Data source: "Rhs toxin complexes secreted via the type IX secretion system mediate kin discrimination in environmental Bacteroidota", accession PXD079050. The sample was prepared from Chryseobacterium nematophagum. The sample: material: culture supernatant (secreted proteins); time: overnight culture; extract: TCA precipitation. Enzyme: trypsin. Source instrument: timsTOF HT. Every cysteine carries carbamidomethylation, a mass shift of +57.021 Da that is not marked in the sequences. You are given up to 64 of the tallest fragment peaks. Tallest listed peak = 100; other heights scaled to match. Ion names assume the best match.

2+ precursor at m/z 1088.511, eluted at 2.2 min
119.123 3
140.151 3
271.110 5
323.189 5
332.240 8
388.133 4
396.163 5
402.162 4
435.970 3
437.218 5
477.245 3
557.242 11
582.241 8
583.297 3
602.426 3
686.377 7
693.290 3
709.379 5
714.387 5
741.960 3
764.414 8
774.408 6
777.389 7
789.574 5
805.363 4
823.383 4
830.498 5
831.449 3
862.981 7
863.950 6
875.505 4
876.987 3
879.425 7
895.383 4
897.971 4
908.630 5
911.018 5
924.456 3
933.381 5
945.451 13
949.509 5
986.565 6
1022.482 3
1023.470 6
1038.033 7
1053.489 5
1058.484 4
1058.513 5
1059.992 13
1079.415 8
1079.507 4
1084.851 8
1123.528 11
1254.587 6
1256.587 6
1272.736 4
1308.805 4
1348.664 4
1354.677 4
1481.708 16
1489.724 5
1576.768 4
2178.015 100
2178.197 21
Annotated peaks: 437.218 -> y3 | 764.414 -> y6 | 1022.482 -> y8 | 1123.528 -> y9 | 1254.587 -> y10 | 1481.708 -> y12 | 879.425 -> y14++ | 582.241 -> b4 | 823.383 -> b6 | 1053.489 -> b8 | 1576.768 -> y13-H2O | 805.363 -> b6-H2O | 1079.507 -> p-H2O++
Assignment: WTMYIQVMTEEQAKDFR (firm, 99%)
Formula: C97H146N24O29S2; Order not fixed by the main ion series: W1-M3, Q12-K14, D15-R17